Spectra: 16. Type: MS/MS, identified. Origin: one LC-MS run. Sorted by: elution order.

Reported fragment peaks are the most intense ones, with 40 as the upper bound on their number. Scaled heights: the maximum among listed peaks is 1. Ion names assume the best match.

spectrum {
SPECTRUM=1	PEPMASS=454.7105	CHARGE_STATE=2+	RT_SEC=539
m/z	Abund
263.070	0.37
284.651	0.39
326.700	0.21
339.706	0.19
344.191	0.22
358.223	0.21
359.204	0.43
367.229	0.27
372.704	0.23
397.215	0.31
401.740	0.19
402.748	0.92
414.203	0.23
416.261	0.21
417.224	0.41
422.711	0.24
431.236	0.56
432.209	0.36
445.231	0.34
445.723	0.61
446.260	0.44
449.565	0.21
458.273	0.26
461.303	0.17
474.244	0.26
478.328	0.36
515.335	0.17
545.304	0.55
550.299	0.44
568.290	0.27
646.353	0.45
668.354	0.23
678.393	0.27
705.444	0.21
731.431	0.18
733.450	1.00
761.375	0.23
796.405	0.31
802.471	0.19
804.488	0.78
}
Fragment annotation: 263.070 = b2+ | 359.204 = y3+ | 422.711 = precursor-CH4SO++ | 458.273 = y4+ | 545.304 = y5+ | 646.353 = y6+ | 761.375 = y7+
Assignment: M(+15.99)DTSVSPR
Confidence: 99%
Also possible: none found
Calculated mass: 907.4069 Da
Matched intensity: 18%

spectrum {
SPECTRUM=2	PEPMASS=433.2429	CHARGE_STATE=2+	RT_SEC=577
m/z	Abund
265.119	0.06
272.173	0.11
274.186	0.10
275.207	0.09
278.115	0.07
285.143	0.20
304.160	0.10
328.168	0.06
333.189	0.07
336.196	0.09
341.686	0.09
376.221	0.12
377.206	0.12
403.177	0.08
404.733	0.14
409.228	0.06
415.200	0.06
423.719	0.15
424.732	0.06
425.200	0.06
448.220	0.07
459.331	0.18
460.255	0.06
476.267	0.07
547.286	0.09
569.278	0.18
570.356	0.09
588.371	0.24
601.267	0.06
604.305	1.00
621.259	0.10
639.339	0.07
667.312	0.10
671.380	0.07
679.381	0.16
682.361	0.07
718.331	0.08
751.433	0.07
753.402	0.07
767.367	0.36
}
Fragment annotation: 275.207 = y2+ | 278.115 = b3+ | 376.221 = y6++ | 404.733 = y7++ | 424.732 = precursor-NH3++ | 459.331 = y4+ | 570.356 = y5-H2O+ | 588.371 = y5+ | 751.433 = y6+
Assignment: GGYEALKK
Confidence: 99%
Also possible: none found
Calculated mass: 864.4705 Da
Matched intensity: 21%
Probable co-eluting peptide: VYGSGEVR (2+), giving 274.186 = y2+ | 460.255 = y4+ | 547.286 = y5+ | 604.305 = y6+ | 767.367 = y7+

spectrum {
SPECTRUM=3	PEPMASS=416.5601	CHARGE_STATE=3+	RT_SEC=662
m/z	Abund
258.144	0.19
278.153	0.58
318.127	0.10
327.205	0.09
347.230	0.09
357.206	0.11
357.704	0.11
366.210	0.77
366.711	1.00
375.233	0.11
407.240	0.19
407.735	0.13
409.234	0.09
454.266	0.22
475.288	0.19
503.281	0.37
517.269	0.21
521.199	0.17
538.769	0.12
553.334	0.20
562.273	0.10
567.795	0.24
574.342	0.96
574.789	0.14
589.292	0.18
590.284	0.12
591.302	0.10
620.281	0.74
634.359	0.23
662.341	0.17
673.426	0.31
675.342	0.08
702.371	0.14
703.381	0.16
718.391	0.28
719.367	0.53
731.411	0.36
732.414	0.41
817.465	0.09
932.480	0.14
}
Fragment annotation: 258.144 = y3-NH3+ | 409.234 = y8++ | 517.269 = y10++ | 567.795 = y11++ | 718.391 = y7+ | 817.465 = y8+ | 932.480 = y9+
Assignment: ITTDVSKPMAGK
Confidence: 90%
Also possible: none found
Calculated mass: 1246.6591 Da
Matched intensity: 12%

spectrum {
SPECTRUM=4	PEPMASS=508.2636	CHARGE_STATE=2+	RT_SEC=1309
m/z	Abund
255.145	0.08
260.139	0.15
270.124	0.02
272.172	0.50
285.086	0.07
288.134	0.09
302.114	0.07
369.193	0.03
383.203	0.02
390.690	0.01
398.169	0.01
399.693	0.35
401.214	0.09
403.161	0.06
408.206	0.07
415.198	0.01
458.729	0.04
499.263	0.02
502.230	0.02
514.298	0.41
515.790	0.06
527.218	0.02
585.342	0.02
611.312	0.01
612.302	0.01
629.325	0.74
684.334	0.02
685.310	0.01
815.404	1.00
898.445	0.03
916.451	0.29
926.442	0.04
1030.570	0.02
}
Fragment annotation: 255.145 = y2-NH3+ | 260.139 = int TW-CO | 270.124 = int TW-H2O | 272.172 = y2+ | 288.134 = int TW | 302.114 = int WD | 369.193 = b3-H2O+ | 383.203 = y3-H2O+ | 399.693 = y6-NH3++ | 401.214 = y3+ | 403.161 = int TWD | 408.206 = y6++ | 415.198 = int WDL | 458.729 = y7++ | 499.263 = precursor-H2O++ | 502.230 = b4+ | 514.298 = y4+ | 611.312 = y5-H2O+ | 612.302 = y5-NH3+ | 629.325 = y5+ | 815.404 = y6+ | 898.445 = y7-H2O+ | 916.451 = y7+
Assignment: VTWDLEPR
Confidence: 99%
Also possible: none found
Calculated mass: 1014.5134 Da
Matched intensity: 94%

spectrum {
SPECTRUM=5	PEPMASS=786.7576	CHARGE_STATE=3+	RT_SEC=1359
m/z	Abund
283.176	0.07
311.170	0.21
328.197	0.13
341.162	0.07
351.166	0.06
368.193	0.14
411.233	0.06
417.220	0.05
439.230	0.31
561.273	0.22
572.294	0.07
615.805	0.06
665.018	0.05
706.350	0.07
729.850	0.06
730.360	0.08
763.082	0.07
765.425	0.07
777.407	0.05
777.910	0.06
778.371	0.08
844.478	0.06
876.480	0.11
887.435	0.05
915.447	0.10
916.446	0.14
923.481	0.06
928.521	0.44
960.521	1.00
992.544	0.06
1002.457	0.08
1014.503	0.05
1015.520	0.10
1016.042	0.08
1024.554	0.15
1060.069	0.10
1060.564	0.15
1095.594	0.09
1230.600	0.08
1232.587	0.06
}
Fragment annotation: 283.176 = a4+ | 311.170 = b4+ | 368.193 = int PAAQ | 411.233 = a5+ | 439.230 = b5+ | 706.350 = y6+ | 763.082 = y22+++ | 765.425 = precursor-CH4SO+++ | 844.478 = y16-CH4SO++ | 876.480 = y16++ | 928.521 = y18-CH4SO++ | 960.521 = y18++ | 1016.042 = y19-NH3++ | 1024.554 = y19++ | 1060.069 = y20++ | 1060.564 = y20++ M+1 | 1095.594 = y21++
Assignment: APAAQPAPGVRPEPTVLPLSSM(+15.99)R
Confidence: 90%
Also possible: none found
Calculated mass: 2357.2526 Da
Matched intensity: 63%

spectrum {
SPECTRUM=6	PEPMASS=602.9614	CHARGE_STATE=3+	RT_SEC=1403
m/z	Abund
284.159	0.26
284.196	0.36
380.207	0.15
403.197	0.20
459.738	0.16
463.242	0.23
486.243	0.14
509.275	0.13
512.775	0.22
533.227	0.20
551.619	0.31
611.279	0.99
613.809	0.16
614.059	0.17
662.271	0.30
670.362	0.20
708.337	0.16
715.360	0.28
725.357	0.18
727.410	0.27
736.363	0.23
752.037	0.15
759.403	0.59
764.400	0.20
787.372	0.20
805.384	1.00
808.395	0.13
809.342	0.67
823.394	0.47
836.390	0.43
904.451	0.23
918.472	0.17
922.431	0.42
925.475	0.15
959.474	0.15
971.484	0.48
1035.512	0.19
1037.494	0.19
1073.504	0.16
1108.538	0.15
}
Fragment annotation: 380.207 = y6++ | 486.243 = y8++ | 611.279 = b5+ | 708.337 = b6+ | 759.403 = y6+ | 808.395 = a7+ | 836.390 = b7+ | 971.484 = y8+
Assignment: (-17.03)-QVRDEPQPDPESIWK
Confidence: 90%
Also possible: none found
Calculated mass: 1805.8584 Da
Matched intensity: 27%

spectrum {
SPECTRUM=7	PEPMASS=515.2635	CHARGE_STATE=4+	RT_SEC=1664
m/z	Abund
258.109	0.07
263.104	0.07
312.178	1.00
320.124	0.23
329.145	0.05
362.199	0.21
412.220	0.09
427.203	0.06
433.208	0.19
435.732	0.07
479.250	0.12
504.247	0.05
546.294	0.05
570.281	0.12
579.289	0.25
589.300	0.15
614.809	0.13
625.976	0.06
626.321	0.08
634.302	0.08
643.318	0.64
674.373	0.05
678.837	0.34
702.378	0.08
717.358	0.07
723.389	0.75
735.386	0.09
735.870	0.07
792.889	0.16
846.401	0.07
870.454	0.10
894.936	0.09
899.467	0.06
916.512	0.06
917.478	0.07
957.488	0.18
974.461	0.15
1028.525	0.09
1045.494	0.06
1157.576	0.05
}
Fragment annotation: 258.109 = int GAE | 263.104 = int FD | 312.178 = y2+ | 320.124 = int GFD | 329.145 = int AGAE | 362.199 = y6++ | 412.220 = int PAKD | 427.203 = y3+ | 433.208 = int IGFD | 435.732 = y7++ | 479.250 = y8++ | 570.281 = y10-H2O++ | 579.289 = y10++ | 589.300 = b6+ | 614.809 = y11++ | 634.302 = y12-H2O++ | 643.318 = y12++ | 678.837 = y13++ | 702.378 = b7+ | 723.389 = y6+ | 735.386 = y14++ | 792.889 = y15++ | 870.454 = y7+ | 894.936 = y17++ | 957.488 = y8+ | 1028.525 = y9+ | 1157.576 = y10+
Assignment: GVIGFDLAGAEASFPAKDHR
Confidence: 99%
Also possible: none found
Calculated mass: 2057.0330 Da
Matched intensity: 86%

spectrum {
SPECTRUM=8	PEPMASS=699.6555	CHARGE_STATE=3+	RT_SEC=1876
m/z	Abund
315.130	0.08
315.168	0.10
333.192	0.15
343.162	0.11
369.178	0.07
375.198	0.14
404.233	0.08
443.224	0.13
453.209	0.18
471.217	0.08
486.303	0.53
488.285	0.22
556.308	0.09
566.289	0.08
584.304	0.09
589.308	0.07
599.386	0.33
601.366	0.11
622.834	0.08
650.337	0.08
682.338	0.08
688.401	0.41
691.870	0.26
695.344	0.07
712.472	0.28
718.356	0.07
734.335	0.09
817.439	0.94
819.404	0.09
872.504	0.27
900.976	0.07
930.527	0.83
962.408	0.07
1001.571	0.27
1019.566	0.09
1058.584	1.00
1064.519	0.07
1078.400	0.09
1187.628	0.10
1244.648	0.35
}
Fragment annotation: 369.178 = b4-H2O+ | 486.303 = y4+ | 599.386 = y5+ | 712.472 = y6+ | 718.356 = y12++ | 872.504 = y7+ | 1001.571 = y8-H2O+ | 1019.566 = y8+ | 1078.400 = b10+
Assignment: ISEGC(+57.02)DNAC(+57.02)AFC(+57.02)IIPTLR
Confidence: 90%
Also possible: none found
Calculated mass: 2095.9489 Da
Matched intensity: 24%

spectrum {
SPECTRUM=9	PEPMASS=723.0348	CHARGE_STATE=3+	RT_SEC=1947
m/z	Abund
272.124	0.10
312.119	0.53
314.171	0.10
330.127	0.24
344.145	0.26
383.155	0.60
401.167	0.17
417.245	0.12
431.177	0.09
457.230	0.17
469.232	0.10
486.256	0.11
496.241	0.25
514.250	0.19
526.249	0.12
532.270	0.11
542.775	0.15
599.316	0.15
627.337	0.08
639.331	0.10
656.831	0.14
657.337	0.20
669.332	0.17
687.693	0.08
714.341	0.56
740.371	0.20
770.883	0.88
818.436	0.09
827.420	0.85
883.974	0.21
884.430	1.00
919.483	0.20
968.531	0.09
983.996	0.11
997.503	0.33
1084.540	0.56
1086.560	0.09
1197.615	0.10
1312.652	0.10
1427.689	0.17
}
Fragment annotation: 272.124 = int AEA | 312.119 = b3-H2O+ | 314.171 = int EAL | 330.127 = b3+ | 344.145 = int LDD | 383.155 = b4-H2O+ | 401.167 = b4+ | 417.245 = y3+ | 431.177 = int DDLS | 457.230 = int LLDD | 486.256 = a5+ | 496.241 = b5-H2O+ | 514.250 = b5+ | 532.270 = y4+ | 542.775 = y10++ | 599.316 = y11++ | 627.337 = b6+ | 656.831 = y12++ | 657.337 = y12++ M+1 | 669.332 = y5+ | 714.341 = y13++ | 740.371 = y6+ | 770.883 = y14++ | 818.436 = y15-H2O++ | 827.420 = y15++ | 883.974 = y16++ | 884.430 = y8+ | 919.483 = y17++ | 983.996 = y18++ | 997.503 = y9+ | 1084.540 = y10+ | 1197.615 = y11+ | 1312.652 = y12+ | 1427.689 = y13+
Assignment: EAEALLLDDLSLGSAHDLER
Confidence: 99%
Also possible: none found
Calculated mass: 2166.0804 Da
Matched intensity: 94%

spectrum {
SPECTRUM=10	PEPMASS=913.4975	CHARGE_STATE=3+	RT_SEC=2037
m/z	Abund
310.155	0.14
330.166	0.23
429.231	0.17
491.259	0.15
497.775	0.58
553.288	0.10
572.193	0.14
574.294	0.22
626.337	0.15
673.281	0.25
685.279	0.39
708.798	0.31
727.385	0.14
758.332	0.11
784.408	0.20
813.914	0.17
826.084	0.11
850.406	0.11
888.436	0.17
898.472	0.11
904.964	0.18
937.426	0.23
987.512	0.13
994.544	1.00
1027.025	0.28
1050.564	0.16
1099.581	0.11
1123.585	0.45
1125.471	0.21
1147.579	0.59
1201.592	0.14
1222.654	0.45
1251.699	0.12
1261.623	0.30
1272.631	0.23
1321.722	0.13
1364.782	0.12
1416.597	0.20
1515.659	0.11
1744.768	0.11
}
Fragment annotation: 330.166 = b3+ | 429.231 = b4+ | 574.294 = y10++ | 727.385 = b8+ | 850.406 = y7+ | 937.426 = y8+ | 1147.579 = y10+ | 1251.699 = b13+ | 1261.623 = y11+ | 1364.782 = b14+
Assignment: SLEVLGGAEKPVALLNPLSTEQSVMR
Confidence: 90%
Also possible: none found
Calculated mass: 2737.4684 Da
Matched intensity: 24%
Probable co-eluting peptide: MMGHDLPDDLYGAVVEPLGHVSAASR (3+), giving 491.259 = y5+ | 572.193 = b5+ | 685.279 = b6+ | 784.408 = y8+ | 994.544 = y10+ | 1123.585 = y11+ | 1125.471 = b10+ | 1222.654 = y12+ | 1321.722 = y13+ | 1416.597 = b13+ | 1515.659 = b14+

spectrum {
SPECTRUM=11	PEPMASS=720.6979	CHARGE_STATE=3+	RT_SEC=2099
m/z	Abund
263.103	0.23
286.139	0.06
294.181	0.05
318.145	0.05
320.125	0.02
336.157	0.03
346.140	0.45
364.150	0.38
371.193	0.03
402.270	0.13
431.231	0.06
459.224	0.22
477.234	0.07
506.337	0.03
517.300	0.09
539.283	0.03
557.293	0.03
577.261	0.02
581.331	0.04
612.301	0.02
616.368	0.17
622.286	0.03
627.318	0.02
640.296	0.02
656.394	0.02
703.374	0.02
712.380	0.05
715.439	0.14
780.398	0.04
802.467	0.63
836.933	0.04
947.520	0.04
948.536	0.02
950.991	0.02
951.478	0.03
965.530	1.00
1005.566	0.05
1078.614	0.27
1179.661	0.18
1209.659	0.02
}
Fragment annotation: 286.139 = b3+ | 294.181 = y2+ | 506.337 = y4+ | 948.536 = y9+ | 1005.566 = y10+ | 1209.659 = y12+
Assignment: VDAVMSNSFGFGGTNAVLVFK
Confidence: 90%
Also possible: none found
Calculated mass: 2159.0721 Da
Matched intensity: 5%
Probable co-eluting peptide: DFTLYSVVDGVVK (2+), giving 263.103 = b2+ | 364.150 = b3+ | 402.270 = y4+ | 477.234 = b4+ | 517.300 = y5+ | 616.368 = y6+ | 640.296 = b5+ | 802.467 = y8+ | 965.530 = y9+ | 1078.614 = y10+ | 1179.661 = y11+

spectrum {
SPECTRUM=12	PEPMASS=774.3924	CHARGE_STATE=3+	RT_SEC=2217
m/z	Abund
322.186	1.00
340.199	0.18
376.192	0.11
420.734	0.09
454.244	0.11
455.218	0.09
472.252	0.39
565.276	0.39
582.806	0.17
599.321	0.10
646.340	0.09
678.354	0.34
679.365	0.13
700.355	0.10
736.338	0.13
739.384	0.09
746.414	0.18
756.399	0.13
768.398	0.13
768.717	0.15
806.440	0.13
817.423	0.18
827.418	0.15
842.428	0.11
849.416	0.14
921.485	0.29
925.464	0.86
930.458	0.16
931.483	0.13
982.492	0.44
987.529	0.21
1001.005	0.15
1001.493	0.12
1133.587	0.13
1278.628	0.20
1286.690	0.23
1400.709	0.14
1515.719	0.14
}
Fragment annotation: 322.186 = y2+ | 340.199 = b4-H2O+ | 454.244 = b5-H2O+ | 455.218 = b5-NH3+ | 472.252 = b5+ | 565.276 = y5+ | 678.354 = y6+ | 768.398 = precursor-H2O+++ | 768.717 = precursor-NH3+++ | 806.440 = y7+ | 827.418 = y14++ | 921.485 = y8+ | 925.464 = y16++ | 930.458 = b9+ | 982.492 = y17++ | 1278.628 = y11+ | 1400.709 = b13+ | 1515.719 = b14+
Assignment: AGTKNPVMMLDEIDKLGADFR
Confidence: 99%
Also possible: none found
Calculated mass: 2320.1555 Da
Matched intensity: 66%

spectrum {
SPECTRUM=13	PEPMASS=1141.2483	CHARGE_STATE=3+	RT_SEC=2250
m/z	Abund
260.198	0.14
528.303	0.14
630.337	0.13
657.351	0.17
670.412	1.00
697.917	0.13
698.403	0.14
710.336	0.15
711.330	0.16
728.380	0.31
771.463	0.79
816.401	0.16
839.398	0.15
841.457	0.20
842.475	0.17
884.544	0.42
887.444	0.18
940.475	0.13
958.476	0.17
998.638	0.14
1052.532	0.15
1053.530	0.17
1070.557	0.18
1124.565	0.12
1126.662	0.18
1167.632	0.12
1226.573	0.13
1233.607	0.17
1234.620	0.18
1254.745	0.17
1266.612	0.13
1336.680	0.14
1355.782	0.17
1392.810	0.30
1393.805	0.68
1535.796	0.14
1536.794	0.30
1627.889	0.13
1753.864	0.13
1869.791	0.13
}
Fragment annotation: 260.198 = y2+ | 670.412 = y6+ | 710.336 = b7-H2O+ | 711.330 = b7-NH3+ | 771.463 = y7+ | 839.398 = b8-NH3+ | 884.544 = y8+ | 1052.532 = b10-H2O+ | 1053.530 = b10-NH3+ | 1070.557 = b10+ | 1126.662 = y10+ | 1233.607 = b11+ | 1234.620 = b11+ M+1 | 1254.745 = y11+ | 1355.782 = y12+ | 1627.889 = y15+
Assignment: TQPTSNVQTLYAFDVESGQTQELLTPEAILK
Confidence: 90%
Also possible: none found
Calculated mass: 3420.7300 Da
Matched intensity: 49%

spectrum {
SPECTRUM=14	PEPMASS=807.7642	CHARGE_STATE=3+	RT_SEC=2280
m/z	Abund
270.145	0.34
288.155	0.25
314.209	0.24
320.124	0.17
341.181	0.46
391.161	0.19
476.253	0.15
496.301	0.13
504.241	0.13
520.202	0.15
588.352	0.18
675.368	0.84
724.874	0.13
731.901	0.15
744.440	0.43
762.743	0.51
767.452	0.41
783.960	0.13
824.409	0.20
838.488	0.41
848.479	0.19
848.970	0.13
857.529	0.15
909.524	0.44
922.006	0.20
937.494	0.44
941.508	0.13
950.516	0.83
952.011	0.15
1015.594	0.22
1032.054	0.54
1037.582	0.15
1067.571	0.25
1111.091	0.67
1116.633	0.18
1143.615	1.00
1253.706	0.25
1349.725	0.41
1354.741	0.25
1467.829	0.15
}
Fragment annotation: 270.145 = b3-H2O+ | 288.155 = b3+ | 314.209 = int VLT | 341.181 = b4-H2O+ | 504.241 = b5-H2O+ | 588.352 = y5+ | 744.440 = y7+ | 783.960 = y15++ | 848.479 = y16++ | 857.529 = y8+ | 922.006 = y17++ | 941.508 = y18-H2O++ | 950.516 = y18++ | 1015.594 = y10+ | 1032.054 = y19++ | 1067.571 = y20++ | 1111.091 = y21++ | 1116.633 = y11+ | 1253.706 = y12+ | 1354.741 = y13+ | 1467.829 = y14+
Assignment: SLSAYGFEVLTHTSALGVSNLVR
Confidence: 99%
Also possible: none found
Calculated mass: 2420.2700 Da
Matched intensity: 50%
Probable co-eluting peptide: AIDGFEAELPPMTHFILPGGTQAASALHLAR (4+), giving 496.301 = y4+ | 767.452 = y7+ | 838.488 = y8+ | 1037.582 = y10+ | 1349.725 = y14+

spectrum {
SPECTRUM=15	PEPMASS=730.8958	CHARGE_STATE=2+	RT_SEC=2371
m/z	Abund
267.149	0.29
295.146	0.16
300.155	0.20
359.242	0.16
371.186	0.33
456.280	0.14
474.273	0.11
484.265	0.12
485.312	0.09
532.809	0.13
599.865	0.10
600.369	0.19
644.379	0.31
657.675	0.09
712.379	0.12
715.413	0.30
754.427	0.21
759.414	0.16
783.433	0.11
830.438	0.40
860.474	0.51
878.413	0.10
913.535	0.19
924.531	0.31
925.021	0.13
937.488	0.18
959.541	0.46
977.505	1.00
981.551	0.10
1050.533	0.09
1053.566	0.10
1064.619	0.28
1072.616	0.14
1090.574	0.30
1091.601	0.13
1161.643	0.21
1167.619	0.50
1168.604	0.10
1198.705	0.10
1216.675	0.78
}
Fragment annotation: 300.155 = b3+ | 359.242 = y3+ | 371.186 = b4+ | 474.273 = y4+ | 644.379 = y6+ | 715.413 = y7+ | 830.438 = y8+ | 977.505 = y9+ | 1090.574 = y10+ | 1161.643 = y11+
Assignment: GLEALFDAGLDAIR
Confidence: 90%
Also possible: none found
Calculated mass: 1459.7671 Da
Matched intensity: 35%

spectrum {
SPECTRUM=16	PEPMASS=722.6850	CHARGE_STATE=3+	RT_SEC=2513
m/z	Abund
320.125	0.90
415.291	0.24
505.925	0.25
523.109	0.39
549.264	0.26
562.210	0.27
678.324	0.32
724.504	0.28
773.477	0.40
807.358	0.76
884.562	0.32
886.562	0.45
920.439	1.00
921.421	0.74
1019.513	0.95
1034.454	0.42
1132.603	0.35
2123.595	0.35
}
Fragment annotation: 320.125 = b3+ | 549.264 = y5+ | 678.324 = y6+ | 807.358 = y7+ | 920.439 = y8+ | 1019.513 = y9+ | 1034.454 = b11+ | 1132.603 = y10+
Assignment: DGFVMGEGAGILVLEEMEAAK
Confidence: 90%
Also possible: none found
Calculated mass: 2165.0384 Da
Matched intensity: 57%

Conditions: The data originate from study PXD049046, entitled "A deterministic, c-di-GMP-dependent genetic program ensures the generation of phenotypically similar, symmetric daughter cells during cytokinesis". The specimen is from Myxococcus xanthus. Conditions of this sample: material: cells; treatment: biotin 100 µM and cephalexin 35 µg/ml; time: 4 h; medium: 1% CTT liquid medium; extract: streptavidin enrichment of biotinylated proteins, on-bead tryptic digest. Enzyme used for proteolysis: trypsin. Peptides were fragmented with HCD and the spectra were recorded on Orbitrap Exploris 480.